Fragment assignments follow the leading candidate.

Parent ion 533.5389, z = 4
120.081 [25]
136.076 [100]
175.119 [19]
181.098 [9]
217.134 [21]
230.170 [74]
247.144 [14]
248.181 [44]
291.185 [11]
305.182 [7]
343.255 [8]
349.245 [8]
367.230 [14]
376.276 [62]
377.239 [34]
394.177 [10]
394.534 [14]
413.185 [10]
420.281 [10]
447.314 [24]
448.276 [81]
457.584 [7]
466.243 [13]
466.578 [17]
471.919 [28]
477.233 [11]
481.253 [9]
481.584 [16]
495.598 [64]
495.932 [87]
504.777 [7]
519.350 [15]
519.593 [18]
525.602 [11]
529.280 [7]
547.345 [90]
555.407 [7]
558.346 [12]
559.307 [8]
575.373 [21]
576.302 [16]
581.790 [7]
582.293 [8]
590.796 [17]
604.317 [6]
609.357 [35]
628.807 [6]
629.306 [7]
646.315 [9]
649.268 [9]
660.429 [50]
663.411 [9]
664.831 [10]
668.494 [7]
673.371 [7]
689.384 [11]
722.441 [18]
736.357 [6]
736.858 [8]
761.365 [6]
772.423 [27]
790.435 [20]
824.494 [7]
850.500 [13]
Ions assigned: 376.276 [y1], 447.314 [y2], 575.373 [y3], 590.796 [y9^2+], 736.357 [y11^2+], 377.239 [b1], 448.276 [b2], 547.345 [b3], 660.429 [b4], 558.346 [y3-NH3], 413.185 [y5-NH3^2+], 581.790 [y9-H2O^2+], 646.315 [y10-NH3^2+], 349.245 [a1], 420.281 [a2], 519.350 [a3], 529.280 [p-NH3^4+], 120.081 [immonium F], 136.076 [immonium Y], 230.170 [intact tag], 582.293 [y9-H2O^2+ M+1], 736.858 [y11^2+ M+1]
Interpretation: (+229.16)-FAVLYQPLAGNDQAK(+229.16) with a calcium ion in place of two protons (+37.947 Da); the site is not settled [strong]
Source protein: Receptor-type tyrosine-protein phosphatase zeta (Ptprz1, B9EKR1); Taxon: Mus musculus

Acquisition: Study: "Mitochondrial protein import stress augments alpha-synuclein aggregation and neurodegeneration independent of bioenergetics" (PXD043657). The biological source of the sample is Mus musculus. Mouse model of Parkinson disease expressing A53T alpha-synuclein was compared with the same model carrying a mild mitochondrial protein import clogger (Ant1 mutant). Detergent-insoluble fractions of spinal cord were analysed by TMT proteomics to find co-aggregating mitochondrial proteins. The sample: material: spinal cord, Triton X-100 insoluble fraction; extract: 0.5% Triton X-100 insoluble fraction. Protease used: trypsin. Run on Orbitrap Fusion Lumos.